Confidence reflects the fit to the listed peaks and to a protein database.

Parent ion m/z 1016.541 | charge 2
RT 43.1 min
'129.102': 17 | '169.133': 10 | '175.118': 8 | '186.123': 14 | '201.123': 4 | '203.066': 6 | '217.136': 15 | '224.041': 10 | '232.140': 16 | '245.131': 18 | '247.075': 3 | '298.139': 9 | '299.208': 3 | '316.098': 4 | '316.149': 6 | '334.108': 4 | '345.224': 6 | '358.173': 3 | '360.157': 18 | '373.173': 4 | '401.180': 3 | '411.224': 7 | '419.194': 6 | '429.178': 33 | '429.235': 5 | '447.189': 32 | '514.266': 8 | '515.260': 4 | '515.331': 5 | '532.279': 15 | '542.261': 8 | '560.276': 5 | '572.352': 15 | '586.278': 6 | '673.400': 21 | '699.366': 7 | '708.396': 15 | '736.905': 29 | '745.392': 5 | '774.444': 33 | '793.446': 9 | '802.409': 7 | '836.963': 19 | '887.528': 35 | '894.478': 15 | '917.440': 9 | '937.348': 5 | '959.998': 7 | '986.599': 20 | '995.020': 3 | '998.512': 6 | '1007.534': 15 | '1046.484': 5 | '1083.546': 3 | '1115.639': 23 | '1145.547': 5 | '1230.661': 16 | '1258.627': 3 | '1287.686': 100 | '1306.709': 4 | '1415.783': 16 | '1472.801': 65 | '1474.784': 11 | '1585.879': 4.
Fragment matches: 1287.69 -> y13; 1472.80 -> y15; 887.53 -> y9; 774.44 -> y8; 429.18 -> b4-H2O; 447.19 -> b4; 736.91 -> y15²⁺; 1115.64 -> y11; 673.40 -> y7; 986.60 -> y10; 836.96 -> y17²⁺; 360.16 -> b3; 245.13 -> b2; 1230.66 -> y12; 1415.78 -> y14; 232.14 -> y2; 1007.53 -> p-H2O²⁺; 217.14 -> a2; 894.48 -> y18²⁺; 532.28 -> a5; 572.35 -> y6; 708.40 -> y14²⁺; 186.12 -> int(GK); 298.14 -> int(DSI-H2O); 793.45 -> y16²⁺; 917.44 -> b9; 542.26 -> b5-H2O; 175.12 -> y1; 960.00 -> y19²⁺; 802.41 -> b8; 419.19 -> a4; 345.22 -> y3; 316.15 -> int(DSI); 203.07 -> int(DS); 745.39 -> b7; 1046.48 -> b10; 560.28 -> b5; 515.33 -> y5; 1145.55 -> b11; 1585.88 -> y16; 334.11 -> int(MDS); 373.17 -> int(DSIG); 316.10 -> int(MDS-H2O); 201.12 -> int(SI); 1258.63 -> b12; 247.08 -> int(MD); 358.17 -> int(GKGD); 299.21 -> int(IGK)
Best hit: LMDSIGKGDEVLTTGGLIGR - 50% or LMDSIGKGDEVLTTGGLLGR - 50%

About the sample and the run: The proteins were cleaved with trypsin. The mass spectrometer used for acquisition was Q Exactive HF.